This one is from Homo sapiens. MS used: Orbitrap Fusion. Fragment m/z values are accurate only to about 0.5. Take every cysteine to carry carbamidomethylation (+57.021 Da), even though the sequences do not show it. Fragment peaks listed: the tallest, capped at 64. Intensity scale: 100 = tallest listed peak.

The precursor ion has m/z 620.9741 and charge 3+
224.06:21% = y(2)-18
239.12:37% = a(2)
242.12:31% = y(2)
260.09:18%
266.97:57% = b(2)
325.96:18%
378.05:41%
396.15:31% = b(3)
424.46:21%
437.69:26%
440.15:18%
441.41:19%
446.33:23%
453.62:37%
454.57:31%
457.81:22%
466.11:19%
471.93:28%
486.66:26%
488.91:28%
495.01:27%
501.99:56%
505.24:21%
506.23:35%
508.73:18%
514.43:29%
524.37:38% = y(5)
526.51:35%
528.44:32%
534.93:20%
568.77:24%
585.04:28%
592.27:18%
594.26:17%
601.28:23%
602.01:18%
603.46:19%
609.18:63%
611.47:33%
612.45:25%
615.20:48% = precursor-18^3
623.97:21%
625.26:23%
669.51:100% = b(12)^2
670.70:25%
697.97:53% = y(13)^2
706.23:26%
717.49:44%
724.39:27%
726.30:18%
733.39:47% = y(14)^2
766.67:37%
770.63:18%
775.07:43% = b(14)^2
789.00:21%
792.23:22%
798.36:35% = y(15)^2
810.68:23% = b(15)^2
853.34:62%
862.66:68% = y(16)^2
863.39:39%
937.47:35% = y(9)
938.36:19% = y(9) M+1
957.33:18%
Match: HEEAPGHR(+10)PTTNPNASK(+8)
Estimated probability: 0.99
Next best: none
Elemental formula: C64[13C]12H119N21[15N]6O27
Theoretical neutral mass: 1859.8993 Da
Mass error: +0.6 ppm
Backbone bonds with an ion: 8 of 16
Taxon: Homo sapiens